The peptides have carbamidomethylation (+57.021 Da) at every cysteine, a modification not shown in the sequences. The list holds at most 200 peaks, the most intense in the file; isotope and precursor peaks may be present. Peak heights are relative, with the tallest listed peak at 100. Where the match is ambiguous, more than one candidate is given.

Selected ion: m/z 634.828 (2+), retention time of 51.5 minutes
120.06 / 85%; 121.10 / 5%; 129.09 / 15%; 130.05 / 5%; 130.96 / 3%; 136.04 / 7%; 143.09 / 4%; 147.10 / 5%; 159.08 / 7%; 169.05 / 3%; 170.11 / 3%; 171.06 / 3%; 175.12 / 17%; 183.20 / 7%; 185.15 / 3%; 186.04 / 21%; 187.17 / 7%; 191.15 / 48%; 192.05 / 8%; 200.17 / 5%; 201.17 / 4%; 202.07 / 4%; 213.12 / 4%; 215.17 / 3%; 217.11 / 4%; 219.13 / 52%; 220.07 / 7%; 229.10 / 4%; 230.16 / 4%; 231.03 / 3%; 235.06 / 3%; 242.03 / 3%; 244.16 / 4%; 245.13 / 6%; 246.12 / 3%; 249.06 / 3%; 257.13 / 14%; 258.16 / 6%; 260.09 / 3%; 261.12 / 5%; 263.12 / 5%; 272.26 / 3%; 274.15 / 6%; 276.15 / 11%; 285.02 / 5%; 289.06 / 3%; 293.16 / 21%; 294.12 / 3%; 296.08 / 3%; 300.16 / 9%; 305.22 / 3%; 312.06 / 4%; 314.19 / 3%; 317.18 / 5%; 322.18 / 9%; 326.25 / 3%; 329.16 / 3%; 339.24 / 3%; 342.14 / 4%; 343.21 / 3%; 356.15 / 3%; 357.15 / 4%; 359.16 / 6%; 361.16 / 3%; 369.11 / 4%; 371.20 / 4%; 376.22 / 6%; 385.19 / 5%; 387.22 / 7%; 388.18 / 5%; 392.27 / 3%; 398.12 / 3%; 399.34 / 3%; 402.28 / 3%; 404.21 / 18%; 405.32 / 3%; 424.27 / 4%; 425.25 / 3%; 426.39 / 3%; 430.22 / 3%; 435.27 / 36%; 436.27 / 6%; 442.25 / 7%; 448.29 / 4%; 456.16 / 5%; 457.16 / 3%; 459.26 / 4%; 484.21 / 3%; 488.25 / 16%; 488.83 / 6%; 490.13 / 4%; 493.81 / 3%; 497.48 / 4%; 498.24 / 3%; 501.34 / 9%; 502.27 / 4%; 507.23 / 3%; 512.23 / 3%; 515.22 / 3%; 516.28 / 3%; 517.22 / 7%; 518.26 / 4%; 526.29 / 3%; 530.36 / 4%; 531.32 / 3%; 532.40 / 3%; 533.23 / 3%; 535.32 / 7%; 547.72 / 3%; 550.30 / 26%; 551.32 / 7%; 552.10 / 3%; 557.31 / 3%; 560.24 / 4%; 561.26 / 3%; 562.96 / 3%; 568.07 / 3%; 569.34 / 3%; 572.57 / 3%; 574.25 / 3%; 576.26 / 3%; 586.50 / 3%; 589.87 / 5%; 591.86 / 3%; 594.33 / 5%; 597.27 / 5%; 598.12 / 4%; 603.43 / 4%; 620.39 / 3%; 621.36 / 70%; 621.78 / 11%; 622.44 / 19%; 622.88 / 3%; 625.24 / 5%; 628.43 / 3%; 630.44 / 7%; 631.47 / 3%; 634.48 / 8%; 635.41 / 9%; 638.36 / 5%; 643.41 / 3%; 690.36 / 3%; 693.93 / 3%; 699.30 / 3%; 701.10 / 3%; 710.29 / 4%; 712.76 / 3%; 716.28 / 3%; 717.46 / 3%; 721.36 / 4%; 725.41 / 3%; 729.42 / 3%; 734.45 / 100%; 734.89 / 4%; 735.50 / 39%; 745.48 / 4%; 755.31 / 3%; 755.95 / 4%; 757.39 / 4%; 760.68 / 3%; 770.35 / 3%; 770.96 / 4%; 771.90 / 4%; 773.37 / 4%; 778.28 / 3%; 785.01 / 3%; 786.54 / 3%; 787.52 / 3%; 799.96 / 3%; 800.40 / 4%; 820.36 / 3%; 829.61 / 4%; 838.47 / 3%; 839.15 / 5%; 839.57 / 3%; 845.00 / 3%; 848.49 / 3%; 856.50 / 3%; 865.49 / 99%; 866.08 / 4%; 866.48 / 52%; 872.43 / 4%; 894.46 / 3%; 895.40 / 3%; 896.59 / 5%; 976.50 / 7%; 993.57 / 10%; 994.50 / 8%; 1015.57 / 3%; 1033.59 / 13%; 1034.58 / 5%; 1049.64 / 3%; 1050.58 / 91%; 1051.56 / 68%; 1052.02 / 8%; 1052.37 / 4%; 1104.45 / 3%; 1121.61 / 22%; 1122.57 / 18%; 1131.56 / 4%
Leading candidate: FAGQMLADLFR, 99%
Mods: none | Elemental formula: C58H89N15O15S | Intensity explained: 46% | Backbone bonds with an ion: 10 of 10 | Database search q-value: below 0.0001 | Protein: DNA-directed RNA polymerase subunit beta (Nmar_0347, A9A459) | Position in protein: 345-355 | Species: Nitrosopumilus maritimus | Residues whose order the peaks leave open: none
Labelled peaks: 175.12 = y1 +R, 322.18 = y2 +F, 435.27 = y3 +L, 550.30 = y4 +D, 621.36 = y5 +A, 734.45 = y6 +L, 865.49 = y7 +M, 993.57 = y8 +Q, 1050.58 = y9 +G, 1121.61 = y10 +A, 219.13 = b2 +FA, 276.15 = b3 +G, 404.21 = b4 +Q, 535.32 = b5 +M, 488.25 = y8-H2O^2, 1033.59 = y9-NH3, 387.22 = b4-NH3, 191.15 = a2, 376.22 = a4, 405.32 = b4 isotope, 436.27 = y3 isotope, 551.32 = y4 isotope, 994.50 = y8 isotope, 1034.58 = y9-NH3 isotope, 1051.56 = y9 isotope, 1122.57 = y10 isotope

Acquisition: The biological source of the sample is Nitrosopumilus maritimus SCM1. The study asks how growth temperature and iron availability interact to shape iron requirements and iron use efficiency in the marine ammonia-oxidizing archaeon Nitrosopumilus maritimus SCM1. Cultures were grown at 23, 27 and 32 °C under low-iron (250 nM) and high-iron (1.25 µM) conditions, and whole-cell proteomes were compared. Proteolytic enzyme: trypsin. For these measurements the instrument was Orbitrap Fusion. The fragment scans are low resolution (about ±0.5 m/z).